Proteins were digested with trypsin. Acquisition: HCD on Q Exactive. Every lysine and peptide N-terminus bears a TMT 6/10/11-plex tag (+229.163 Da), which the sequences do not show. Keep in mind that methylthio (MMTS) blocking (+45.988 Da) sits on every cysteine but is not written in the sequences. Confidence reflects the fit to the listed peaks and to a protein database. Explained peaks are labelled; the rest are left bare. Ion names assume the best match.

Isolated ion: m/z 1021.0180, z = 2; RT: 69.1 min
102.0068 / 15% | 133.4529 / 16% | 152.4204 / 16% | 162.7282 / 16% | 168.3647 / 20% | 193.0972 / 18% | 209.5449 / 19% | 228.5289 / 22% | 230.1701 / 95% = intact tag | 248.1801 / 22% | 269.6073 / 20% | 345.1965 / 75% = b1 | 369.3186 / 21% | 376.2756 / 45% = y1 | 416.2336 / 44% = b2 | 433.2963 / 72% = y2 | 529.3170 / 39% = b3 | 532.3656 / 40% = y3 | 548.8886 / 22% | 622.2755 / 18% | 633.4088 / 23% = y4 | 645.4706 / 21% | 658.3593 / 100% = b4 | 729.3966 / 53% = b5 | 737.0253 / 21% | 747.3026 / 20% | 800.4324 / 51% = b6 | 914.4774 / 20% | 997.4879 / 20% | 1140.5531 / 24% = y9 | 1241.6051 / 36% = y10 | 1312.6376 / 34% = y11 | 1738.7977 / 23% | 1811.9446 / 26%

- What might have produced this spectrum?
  {"DALEAATGECTATVGK": 0.99}

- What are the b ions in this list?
  b1, b2, b3, b4, b5 and b6.